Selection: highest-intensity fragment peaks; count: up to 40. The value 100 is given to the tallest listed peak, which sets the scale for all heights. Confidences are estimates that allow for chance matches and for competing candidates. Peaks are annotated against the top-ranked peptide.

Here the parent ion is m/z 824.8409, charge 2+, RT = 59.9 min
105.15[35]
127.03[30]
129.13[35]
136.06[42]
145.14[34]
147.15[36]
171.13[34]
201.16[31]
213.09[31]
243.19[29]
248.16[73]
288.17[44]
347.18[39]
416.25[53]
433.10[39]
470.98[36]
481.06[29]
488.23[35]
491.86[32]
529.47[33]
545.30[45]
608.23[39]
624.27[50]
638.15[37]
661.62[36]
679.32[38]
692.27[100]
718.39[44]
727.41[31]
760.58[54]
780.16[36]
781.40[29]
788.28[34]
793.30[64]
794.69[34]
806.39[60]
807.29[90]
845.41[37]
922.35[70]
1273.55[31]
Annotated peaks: y2 = 288.17, y3 = 416.25, y4 = 545.30, y5 = 692.27, y6 = 793.30, y7 = 922.35, y10 = 1273.55, b2 = 248.16, b4 = 433.10, imm Y = 136.06
Candidate peptides:
1) SC[+57.0215]QGMYETM[+15.9949]EQLR [0.99]
PTMs: carbamidomethylation on C2 and oxidation on M9
Formula: C65H105N19O25S3
Calculated monoisotopic mass: 1647.6691 Da
Precursor error: -1.1 ppm
Bond coverage: 9 of 12
Protein: TBC1 domain family member 10B (Tbc1d10b, Q8BHL3)
Location: 558-570
Measured neutral mass: 1647.667 Da

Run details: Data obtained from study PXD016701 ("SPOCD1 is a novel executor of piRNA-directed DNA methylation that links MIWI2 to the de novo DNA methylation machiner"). The sample is from Mus musculus. Conditions of this sample: material: foetal testis; time: embryonic day 16.5; genotype: wild type; treatment: benzonase; extract: anti-HA immunoprecipitation. Protease used: trypsin. Measured on Orbitrap Fusion Lumos (HCD). The fragment scans are low resolution (about ±0.5 m/z).